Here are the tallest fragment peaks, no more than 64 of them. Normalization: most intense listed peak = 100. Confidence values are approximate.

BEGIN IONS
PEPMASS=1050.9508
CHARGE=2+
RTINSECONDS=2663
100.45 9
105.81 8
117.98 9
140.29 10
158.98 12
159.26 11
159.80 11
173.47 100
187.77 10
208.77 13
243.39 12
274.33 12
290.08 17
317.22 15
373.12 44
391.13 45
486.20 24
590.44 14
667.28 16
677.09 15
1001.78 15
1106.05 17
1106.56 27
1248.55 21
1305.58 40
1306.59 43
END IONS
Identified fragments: 290.08 (b2), 317.22 (y3), 373.12 (b3-H2O), 391.13 (b3), 486.20 (b4-H2O), 667.28 (b5), 1248.55 (y11), 1305.58 (y12), 1306.59 (y12 13C)
First choice: C[+57.0215]ETLYEGPMDDEC[+57.0215]AIGIK
P(correct): 0.90
Next best: none close
Modified residues: carbamidomethylation on C1 and carbamidomethylation on C13 | Mass error: +1.0 ppm | Cleavages seen: 6 of 17 | Precursor neutral mass: 2099.887 Da | Order not shown by the fragments: C1-E2, L4-Y5, P8-I15, G16-K18

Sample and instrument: The origin of the sample is Schizosaccharomyces japonicus. Experimental condition: material: vegetative cells; genotype: Pab2-TurboID fusion; treatment: bait: Pab2-TurboID proximity labeling; extract: streptavidin enrichment of biotinylated proteins. Cleavage enzyme: trypsin. Instrument = Orbitrap Fusion; fragmentation = HCD.